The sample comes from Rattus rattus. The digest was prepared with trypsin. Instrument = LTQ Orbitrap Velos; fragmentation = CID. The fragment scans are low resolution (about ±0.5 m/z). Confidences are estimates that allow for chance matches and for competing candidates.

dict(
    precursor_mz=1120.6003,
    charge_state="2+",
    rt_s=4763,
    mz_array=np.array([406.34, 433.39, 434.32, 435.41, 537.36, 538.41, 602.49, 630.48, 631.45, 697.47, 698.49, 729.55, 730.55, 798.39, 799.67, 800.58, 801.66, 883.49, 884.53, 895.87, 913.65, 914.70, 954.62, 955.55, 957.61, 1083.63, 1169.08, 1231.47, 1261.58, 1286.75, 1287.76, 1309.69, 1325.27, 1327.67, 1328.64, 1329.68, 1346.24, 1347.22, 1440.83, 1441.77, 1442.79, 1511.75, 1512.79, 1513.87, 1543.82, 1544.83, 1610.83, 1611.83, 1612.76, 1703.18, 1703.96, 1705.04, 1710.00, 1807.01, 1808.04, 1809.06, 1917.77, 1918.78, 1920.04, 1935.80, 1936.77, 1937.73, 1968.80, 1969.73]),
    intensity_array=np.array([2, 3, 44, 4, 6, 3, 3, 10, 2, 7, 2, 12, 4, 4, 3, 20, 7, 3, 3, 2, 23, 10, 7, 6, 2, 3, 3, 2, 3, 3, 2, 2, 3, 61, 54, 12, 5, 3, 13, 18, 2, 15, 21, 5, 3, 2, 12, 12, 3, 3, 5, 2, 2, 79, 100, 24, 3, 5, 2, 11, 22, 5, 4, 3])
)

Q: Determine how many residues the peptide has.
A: The peptide has 17 residues.

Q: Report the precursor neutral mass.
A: 2239.186 Da, the result of (m/z minus 1.00728) times 2.

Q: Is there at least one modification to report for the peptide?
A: Yep: an iTRAQ 8-plex tag on the N-terminus.

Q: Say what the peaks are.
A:
- 406.34: a1
- 434.32: b1
- 435.41: b1 iso1
- 602.49: a3
- 630.48: b3
- 631.45: b3 iso1
- 697.47: y5
- 698.49: y5 iso1
- 729.55: b4
- 730.55: b4 iso1
- 800.58: b5
- 801.66: b5 iso1
- 883.49: y7
- 913.65: b6
- 914.70: b6 iso1
- 954.62: y8
- 1083.63: y9
- 1286.75: b9
- 1287.76: b9 iso1
- 1309.69: y11-H2O
- 1327.67: y11
- 1328.64: y11 iso1
- 1440.83: y12
- 1511.75: y13
- 1543.82: b12
- 1544.83: b12 iso1
- 1610.83: y14
- 1611.83: y14 iso1
- 1710.00: y15
- 1807.01: y16
- 1808.04: y16 iso1

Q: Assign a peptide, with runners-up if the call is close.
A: [iTRAQ8plex]-EPVVALPFEAGEYYVPR
Assignment confidence: confident, 99%

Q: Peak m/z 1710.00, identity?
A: The peak at m/z 1710.00 comes from y15, that is, the last 15 residues (VVALPFEAGEYYVPR), charge 1+.

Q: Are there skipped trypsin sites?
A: The peptide contains none.

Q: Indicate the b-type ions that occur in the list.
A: b1, b3, b4, b5, b6, b9 and b12.